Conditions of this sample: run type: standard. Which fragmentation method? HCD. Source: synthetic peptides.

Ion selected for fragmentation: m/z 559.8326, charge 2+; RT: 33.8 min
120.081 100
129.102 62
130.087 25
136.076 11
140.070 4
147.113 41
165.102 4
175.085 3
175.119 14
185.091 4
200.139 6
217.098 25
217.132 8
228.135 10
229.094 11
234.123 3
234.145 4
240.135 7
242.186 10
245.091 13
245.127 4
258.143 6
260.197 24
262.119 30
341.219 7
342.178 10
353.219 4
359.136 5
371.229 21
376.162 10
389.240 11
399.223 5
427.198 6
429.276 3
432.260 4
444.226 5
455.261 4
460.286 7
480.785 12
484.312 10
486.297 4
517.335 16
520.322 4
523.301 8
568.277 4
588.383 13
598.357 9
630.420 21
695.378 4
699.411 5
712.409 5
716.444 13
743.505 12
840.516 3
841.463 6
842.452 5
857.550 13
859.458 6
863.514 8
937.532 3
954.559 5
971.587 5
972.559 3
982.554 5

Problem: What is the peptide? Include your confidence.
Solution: {"FNNLLKEIK": 0.99}

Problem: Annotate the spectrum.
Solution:
y1: 147.113
y2: 260.197
y3: 389.240
y4: 517.335
y5: 630.420
y6: 743.505
y7: 857.550
y7^2+: 429.276
y8: 971.587
y8^2+: 486.297
b2: 262.119
b3: 376.162
b7: 859.458
b8: 972.559
y1-18: 129.102
y1-17: 130.087
y2-18: 242.186
y3-18: 371.229
y7-17: 840.516
b2-17: 245.091
b3-17: 359.136
b6-18: 712.409
b7-18: 841.463
a2: 234.123
int(NL-28): 200.139
int(NL): 228.135
int(NN): 229.094
int(KE-18): 240.135
int(KE): 258.143
int(NLL): 341.219
int(NNL): 342.178
int(NNLL): 455.261
int(LLKE): 484.312
F immonium: 120.081